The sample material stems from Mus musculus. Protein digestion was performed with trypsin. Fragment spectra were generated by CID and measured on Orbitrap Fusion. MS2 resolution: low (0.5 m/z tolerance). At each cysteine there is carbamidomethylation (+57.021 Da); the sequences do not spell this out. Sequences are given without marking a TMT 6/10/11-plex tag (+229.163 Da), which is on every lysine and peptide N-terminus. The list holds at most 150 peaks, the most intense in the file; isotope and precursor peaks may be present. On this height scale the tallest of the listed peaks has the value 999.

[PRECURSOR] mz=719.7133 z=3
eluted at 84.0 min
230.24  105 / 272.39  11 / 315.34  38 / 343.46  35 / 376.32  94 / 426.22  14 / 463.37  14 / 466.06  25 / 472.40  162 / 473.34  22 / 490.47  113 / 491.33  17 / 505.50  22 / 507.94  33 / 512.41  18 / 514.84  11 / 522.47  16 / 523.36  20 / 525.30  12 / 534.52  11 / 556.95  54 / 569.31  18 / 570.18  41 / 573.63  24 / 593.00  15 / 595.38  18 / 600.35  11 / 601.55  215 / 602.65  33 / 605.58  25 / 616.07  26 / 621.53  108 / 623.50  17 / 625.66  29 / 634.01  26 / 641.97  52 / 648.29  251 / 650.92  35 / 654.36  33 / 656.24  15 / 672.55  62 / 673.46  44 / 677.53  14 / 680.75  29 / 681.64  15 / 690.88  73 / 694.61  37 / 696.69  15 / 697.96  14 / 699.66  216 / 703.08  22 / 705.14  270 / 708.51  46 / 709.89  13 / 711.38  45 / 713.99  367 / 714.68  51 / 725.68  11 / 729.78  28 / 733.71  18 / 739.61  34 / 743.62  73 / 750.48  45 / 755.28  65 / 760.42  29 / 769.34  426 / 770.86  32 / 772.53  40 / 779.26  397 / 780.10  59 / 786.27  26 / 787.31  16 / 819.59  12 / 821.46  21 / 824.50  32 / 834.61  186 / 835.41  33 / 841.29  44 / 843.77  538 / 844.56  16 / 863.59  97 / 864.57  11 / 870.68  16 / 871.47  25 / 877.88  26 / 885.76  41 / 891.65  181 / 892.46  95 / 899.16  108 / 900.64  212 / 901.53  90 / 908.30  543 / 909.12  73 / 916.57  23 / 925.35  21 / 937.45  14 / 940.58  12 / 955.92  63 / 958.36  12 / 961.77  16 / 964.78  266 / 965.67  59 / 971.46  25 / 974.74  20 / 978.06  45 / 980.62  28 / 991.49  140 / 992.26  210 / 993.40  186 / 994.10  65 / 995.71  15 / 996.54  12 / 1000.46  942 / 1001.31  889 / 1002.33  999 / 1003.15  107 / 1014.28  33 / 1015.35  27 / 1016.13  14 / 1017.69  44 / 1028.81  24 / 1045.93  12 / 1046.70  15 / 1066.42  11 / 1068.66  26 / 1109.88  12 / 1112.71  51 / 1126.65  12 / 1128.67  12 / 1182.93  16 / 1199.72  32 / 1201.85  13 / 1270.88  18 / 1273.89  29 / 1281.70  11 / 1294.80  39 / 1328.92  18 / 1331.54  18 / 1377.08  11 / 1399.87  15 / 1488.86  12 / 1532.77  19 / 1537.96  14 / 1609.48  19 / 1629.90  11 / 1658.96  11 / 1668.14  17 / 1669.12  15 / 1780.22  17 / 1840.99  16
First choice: unassigned